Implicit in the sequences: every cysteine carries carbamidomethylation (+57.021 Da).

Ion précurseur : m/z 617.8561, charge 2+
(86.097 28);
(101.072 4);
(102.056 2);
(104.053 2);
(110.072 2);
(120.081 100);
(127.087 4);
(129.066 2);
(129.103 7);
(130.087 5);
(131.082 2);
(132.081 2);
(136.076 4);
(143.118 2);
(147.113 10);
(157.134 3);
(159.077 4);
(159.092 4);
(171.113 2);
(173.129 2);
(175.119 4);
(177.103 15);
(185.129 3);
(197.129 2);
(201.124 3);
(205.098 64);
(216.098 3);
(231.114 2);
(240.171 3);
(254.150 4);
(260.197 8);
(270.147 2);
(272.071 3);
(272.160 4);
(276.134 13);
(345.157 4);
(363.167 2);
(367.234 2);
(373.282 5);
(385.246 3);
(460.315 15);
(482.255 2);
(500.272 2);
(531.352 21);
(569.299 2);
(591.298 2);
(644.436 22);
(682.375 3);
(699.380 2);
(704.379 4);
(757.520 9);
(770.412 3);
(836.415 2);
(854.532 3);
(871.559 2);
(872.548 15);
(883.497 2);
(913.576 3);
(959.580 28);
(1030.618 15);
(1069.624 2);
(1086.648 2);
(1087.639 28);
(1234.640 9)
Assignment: FGASS(+27.99)LLASLLK
Estimated confidence: 0.90
Other candidates: -
PTMs: formylation on S5 | Formula: C57H95N13O17 | Precursor neutral mass: 1233.698 Da
Fragment annotation:
(86.097 28) = immonium L/I;
(101.072 4) = internal GA-CO;
(102.056 2) = ?;
(104.053 2) = ?;
(110.072 2) = ?;
(120.081 100) = immonium F;
(127.087 4) = ?;
(129.066 2) = internal GA;
(129.103 7) = y_1-H2O;
(130.087 5) = y_1-NH3;
(131.082 2) = internal AS-CO;
(132.081 2) = ?;
(136.076 4) = ?;
(143.118 2) = ?;
(147.113 10) = y_1;
(157.134 3) = internal LA-CO;
(159.077 4) = internal AS;
(159.092 4) = ?;
(171.113 2) = ?;
(173.129 2) = internal SL-CO;
(175.119 4) = ?;
(177.103 15) = a_2;
(185.129 3) = internal LA;
(197.129 2) = ?;
(201.124 3) = internal SL;
(205.098 64) = b_2;
(216.098 3) = internal GAS;
(231.114 2) = ?;
(240.171 3) = ?;
(254.150 4) = internal LAS-H2O;
(260.197 8) = y_2;
(270.147 2) = ?;
(272.071 3) = ?;
(272.160 4) = internal LAS;
(276.134 13) = b_3;
(345.157 4) = b_4-H2O;
(363.167 2) = b_4;
(367.234 2) = ?;
(373.282 5) = y_3;
(385.246 3) = internal LLAS;
(460.315 15) = y_4;
(482.255 2) = ?;
(500.272 2) = ?;
(531.352 21) = y_5;
(569.299 2) = ?;
(591.298 2) = ?;
(644.436 22) = y_6;
(682.375 3) = ?;
(699.380 2) = ?;
(704.379 4) = ?;
(757.520 9) = y_7;
(770.412 3) = ?;
(836.415 2) = ?;
(854.532 3) = y_8-H2O;
(871.559 2) = ?;
(872.548 15) = y_8;
(883.497 2) = ?;
(913.576 3) = ?;
(959.580 28) = y_9;
(1030.618 15) = y_10;
(1069.624 2) = y_11-H2O;
(1086.648 2) = ?;
(1087.639 28) = y_11;
(1234.640 9) = ?

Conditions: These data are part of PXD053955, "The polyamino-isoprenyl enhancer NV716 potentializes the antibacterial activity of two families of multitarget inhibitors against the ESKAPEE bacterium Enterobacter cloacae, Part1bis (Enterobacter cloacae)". Source species: Enterobacter cloacae. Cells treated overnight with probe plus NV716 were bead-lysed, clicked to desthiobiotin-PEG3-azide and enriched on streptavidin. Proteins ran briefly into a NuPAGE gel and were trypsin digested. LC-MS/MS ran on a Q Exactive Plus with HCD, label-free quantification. Sample conditions: strain: ATCC 23355; material: cell lysate; extract: streptavidin enrichment of click-labelled proteins. Digest: trypsin. Instrument for these spectra: Q Exactive Plus. The peak lists were processed by MaxQuant, which moves fragments of known charge to their 1+ m/z.